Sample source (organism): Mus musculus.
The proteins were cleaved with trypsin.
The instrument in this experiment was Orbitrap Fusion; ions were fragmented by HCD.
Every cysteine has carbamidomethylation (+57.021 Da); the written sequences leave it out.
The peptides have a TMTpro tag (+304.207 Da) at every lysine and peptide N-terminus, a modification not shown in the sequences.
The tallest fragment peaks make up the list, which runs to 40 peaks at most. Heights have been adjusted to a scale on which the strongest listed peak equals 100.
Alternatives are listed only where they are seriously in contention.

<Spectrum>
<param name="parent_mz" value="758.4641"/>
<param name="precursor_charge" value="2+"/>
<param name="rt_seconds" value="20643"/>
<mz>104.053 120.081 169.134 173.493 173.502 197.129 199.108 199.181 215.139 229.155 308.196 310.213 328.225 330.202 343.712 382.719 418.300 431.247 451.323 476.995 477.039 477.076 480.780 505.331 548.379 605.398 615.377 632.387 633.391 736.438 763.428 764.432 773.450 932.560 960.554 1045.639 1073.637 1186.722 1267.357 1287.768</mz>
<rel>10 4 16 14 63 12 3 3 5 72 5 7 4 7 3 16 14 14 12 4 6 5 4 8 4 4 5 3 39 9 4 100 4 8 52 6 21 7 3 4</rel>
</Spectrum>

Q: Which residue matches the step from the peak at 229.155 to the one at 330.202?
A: The gap amounts to 101.047; the matching residue is threonine (T) at residue mass 101.048.

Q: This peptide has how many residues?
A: Residues: 11.

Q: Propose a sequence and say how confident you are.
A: ISQMPVILTPL
P(correct): 99%

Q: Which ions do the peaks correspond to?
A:
764.43	b4
229.16	y2
960.55	b6
633.39	b3
1073.64	b7
169.13	int(PV-28)
418.30	b1
197.13	int(PV)
104.05	M immonium
736.44	a4
932.56	a6
505.33	b2
310.21	int(PVI)
330.20	y3
1186.72	b8
1045.64	a7
215.14	int(LT)
615.38	b3-18
328.23	int(ILT)
1287.77	b9
605.40	a3
199.11	int(TP)

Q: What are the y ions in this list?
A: y2 and y3.

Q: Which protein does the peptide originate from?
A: GMP synthase [glutamine-hydrolyzing] (Gmps, Q3THK7), residues 608 to 618.